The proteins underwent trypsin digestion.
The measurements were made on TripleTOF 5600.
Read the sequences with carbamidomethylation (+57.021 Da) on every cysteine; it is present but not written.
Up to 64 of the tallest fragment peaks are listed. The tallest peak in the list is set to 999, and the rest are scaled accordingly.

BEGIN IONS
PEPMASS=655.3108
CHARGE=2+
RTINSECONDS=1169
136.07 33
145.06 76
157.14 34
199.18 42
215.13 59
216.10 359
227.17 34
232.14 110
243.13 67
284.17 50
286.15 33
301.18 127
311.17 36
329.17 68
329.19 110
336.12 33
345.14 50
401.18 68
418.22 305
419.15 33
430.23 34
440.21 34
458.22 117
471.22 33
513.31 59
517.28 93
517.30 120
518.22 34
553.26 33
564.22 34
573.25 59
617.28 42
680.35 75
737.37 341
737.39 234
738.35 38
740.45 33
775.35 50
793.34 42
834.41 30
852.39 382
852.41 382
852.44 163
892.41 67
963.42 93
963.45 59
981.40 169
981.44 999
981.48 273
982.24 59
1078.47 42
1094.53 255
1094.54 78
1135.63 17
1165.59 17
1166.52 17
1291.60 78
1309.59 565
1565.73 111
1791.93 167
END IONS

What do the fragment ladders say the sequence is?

Converting the precursor at m/z 655.3108 (2+) to neutral mass gives 1308.607 Da.

Start at 19.018 (water plus a proton) and follow the y series from the C-terminus:
y2 232.14: +213.12 = perhaps G + R, or N + V (order unknown)
y3 418.22: +186.08 = W
y4 517.30: +99.08 = V
y5 680.35: +163.05 = Y
y6 737.37: +57.02 = G
y7 852.41: +115.04 = D
y8 981.44: +129.03 = E
y9 1094.53: +113.09 = L/I
Delta mass, final y ion to intact peptide (MH+): 215.08 = perhaps N + T, or Q + S (order unknown)

b series from the N-terminal end, starting value H+ (1.007):
b2 145.06: +144.05 = perhaps G + S (order unknown)
b3 216.10: +71.04 = A
b4 329.19: +113.09 = L/I
b5 458.22: +129.03 = E
b6 573.25: +115.03 = D
b8 793.34: +220.09 = perhaps G + Y (order unknown)
b9 892.41: +99.07 = V
b10 1078.47: +186.06 = W
Final b -> MH+ less water: 213.13 = perhaps G + R (order unknown)

So far the sequence reads (144.05 Da)ALEDGYVW(213.12 Da), with masses in place of the unread parts. Leu and Ile weigh the same, so both are written L.

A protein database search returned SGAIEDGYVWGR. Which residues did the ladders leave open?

- SG: calculated 144.053, observed 144.05
- GR: calculated 213.123, observed 213.12
Its calculated mass is 1308.610 Da, and the precursor gives 1308.607.

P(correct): 0.99
Annotation: y8 = 981.44, y7 = 852.41, b3 = 216.10, y6 = 737.37, y3 = 418.22, y9 = 1094.53, a4 = 301.18, y4 = 517.30, b5 = 458.22, y2 = 232.14, b4 = 329.19, y8-H2O = 963.42, b2 = 145.06, y5 = 680.35, y3-NH3 = 401.18, IE internal = 243.13, b9 = 892.41, b6 = 573.25, b8-H2O = 775.35, b8 = 793.34, b10 = 1078.47, b4-H2O = 311.17, a5 = 430.23, b5-H2O = 440.21, VW internal = 286.15, DGY internal = 336.12, y7-H2O = 834.41, y10 = 1165.59